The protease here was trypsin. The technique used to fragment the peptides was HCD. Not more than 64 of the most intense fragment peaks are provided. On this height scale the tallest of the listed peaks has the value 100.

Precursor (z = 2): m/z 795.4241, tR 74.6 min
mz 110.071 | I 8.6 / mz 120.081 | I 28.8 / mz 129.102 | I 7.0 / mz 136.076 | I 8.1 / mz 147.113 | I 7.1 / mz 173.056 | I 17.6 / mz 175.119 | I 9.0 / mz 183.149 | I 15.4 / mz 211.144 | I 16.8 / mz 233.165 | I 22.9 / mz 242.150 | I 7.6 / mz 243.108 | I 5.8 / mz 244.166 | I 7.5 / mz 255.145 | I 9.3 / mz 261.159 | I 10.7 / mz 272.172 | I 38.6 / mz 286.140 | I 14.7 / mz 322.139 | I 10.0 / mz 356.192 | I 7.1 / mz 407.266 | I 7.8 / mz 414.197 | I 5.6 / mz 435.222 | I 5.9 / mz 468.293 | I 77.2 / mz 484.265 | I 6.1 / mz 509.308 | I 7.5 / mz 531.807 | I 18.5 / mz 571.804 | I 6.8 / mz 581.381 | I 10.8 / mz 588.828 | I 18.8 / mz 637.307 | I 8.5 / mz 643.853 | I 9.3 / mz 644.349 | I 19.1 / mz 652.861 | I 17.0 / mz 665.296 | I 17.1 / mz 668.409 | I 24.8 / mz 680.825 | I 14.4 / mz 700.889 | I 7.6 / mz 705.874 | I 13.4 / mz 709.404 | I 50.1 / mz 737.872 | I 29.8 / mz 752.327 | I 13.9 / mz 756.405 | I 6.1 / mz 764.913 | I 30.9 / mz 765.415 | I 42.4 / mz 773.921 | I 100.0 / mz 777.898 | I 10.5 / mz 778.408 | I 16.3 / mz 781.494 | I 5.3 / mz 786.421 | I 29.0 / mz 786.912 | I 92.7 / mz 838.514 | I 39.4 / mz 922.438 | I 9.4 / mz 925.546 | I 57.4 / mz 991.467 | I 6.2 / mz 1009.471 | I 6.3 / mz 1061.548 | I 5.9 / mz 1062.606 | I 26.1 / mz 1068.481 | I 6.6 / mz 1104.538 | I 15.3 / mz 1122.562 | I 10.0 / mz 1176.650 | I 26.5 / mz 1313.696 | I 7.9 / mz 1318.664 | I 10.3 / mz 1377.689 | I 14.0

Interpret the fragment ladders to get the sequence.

The precursor's neutral mass is 1588.834 Da, given m/z 795.4241 and charge 2+.

y ladder from the C-terminus, baseline water + proton = 19.018:
y1 175.119: +156.101 = R
y2 272.172: +97.053 = P
y4 468.293: +196.121 = maybe P + V; order not shown
y5 581.381: +113.088 = L/I
y6 668.409: +87.028 = S
y7 781.494: +113.085 = L/I
y8 838.514: +57.020 = G
y9 925.546: +87.032 = S
y10 1062.606: +137.060 = H
y11 1176.650: +114.044 = N
End of the y ladder to MH+: 413.19 = a gap of unknown composition

b series read N-terminus first; origin at a proton (1.007):
b? 173.056: +172.049 = maybe D + G; order not shown
b? 286.140: +113.084 = L/I
b? 414.197: +128.057 = Q
b? 665.296: +251.099 = maybe H + N; order not shown
b? 752.327: +87.031 = S
b? 922.438: +170.111 = maybe A + V, or G + L/I; order not shown
b? 1009.471: +87.033 = S
b? 1122.562: +113.091 = L/I
b? 1318.664: +196.102 = maybe P + V; order not shown
The gap from the last b ion to the whole peptide (MH+, less water) is 253.17, which corresponds to maybe P + R; order not shown

Partial sequence: [172.049 Da]LQNHSGLSL[196.102 Da]PR. I and L are not distinguished.

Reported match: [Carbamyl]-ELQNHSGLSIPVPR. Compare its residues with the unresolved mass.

- [Carbamyl]-E: calculated 172.048, observed 172.049
- PV: calculated 196.121, observed 196.102
Total: 1588.832 Da calculated, 1588.834 Da from the precursor.

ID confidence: very strong, 99%
Ion assignments:
786.91	prec-NH3^2
468.29	y4
925.55	y9
709.40	y13^2
838.51	y8
272.17	y2
786.42	prec-H2O^2
1176.65	y11
1062.61	y10
668.41	y6
644.35	y12-NH3^2
588.83	y11^2
531.81	y10^2
173.06	b1
665.30	b5
652.86	y12^2
211.14	IP internal
183.15	IP-CO internal
1104.54	b10-H2O
286.14	b2
752.33	b6
581.38	y5
1318.66	b12
1122.56	b10
922.44	b8
255.15	y2-NH3
643.85	y12-H2O^2
175.12	y1
110.07	imm H
637.31	a5
407.27	IPVP internal
242.15	LQ internal
700.89	y13-NH3^2
356.19	LQN internal
1009.47	b9
991.47	b9-H2O
243.11	QN internal
414.20	b3
781.49	y7